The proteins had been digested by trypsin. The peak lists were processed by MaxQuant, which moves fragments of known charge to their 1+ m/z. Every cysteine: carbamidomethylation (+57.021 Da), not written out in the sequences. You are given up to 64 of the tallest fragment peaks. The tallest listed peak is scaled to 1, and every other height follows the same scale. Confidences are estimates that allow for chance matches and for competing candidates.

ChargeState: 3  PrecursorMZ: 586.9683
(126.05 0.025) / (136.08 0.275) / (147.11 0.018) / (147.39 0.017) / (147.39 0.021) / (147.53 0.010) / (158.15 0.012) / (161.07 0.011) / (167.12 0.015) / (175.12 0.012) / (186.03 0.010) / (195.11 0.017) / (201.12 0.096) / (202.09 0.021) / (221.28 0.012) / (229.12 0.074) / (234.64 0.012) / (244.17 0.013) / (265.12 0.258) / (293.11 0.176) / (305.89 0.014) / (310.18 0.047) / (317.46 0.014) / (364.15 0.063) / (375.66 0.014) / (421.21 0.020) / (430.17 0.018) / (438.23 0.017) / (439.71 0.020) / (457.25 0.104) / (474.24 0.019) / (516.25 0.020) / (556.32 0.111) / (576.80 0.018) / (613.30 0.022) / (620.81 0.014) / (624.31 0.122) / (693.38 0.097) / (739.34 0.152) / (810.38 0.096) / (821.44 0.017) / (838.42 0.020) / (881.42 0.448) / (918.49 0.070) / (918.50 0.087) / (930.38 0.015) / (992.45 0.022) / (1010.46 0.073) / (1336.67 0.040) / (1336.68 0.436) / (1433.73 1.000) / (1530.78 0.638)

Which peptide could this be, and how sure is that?
VEPPPSSFPQHVGQPR - secure

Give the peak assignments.
- y13, 1433.73
- y14, 1530.78
- y12, 1336.68
- y5, 556.32
- y4, 457.25
- y6, 693.38
- a2, 201.12
- b2, 229.12
- y8, 918.49
- int. PPPSSF, 613.30
- int. PPSSF, 516.25
- int. EPPP, 421.21
- y10^2, 576.80
- int. PP, 195.11
- y7, 821.44
- int. PP-28, 167.12
- y1, 175.12